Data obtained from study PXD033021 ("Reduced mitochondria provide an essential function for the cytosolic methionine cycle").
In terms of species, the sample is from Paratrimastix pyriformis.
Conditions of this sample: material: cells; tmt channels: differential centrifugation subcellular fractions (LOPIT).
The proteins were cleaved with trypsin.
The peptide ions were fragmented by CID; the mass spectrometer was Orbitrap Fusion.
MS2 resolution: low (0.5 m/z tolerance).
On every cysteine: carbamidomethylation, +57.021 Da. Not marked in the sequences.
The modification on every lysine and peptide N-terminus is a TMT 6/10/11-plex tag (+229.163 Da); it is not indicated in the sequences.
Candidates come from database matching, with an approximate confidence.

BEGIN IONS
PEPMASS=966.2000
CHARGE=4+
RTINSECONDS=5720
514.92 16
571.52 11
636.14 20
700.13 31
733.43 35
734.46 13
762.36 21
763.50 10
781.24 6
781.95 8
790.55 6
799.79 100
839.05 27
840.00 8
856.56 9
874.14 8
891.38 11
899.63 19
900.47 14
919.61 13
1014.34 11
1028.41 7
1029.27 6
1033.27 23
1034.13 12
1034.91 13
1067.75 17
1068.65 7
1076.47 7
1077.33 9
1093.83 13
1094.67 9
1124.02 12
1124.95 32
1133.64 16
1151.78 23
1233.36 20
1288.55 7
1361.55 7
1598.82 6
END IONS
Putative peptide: SGCIDEHLEQYDCVESLPNAQTESHPEMK (fairly high, 90%)
Calculated mass: 3860.7697 Da; Precursor mass error: +0.3 ppm; Intensity explained: 59%; Source protein: phosphoglycerate mutase (2,3-diphosphoglycerate-independent) (iPGM, A0SNX3); Measured neutral mass: 3860.771 Da; Order taken from the database: S1-D5, E9-Q10, C13-E15, S16-L17, P18-H25, P26-K29
Fragment ions: 799.79 y12^2 | 733.43 y4 | 700.13 b10^2 | 839.05 b12^2 | 1033.27 b15^2 | 762.36 b5 | 636.14 y3 or b9^2 | 899.63 y14^2 | 514.92 b7^2 | 734.46 y4 iso1 | 1093.83 y17^2 | 1124.02 b17-18^2 | 891.38 b6 | 571.52 b8^2 | 763.50 b5 iso1 | 1361.55 y21^2 | 1028.41 b7 | 781.24 b11^2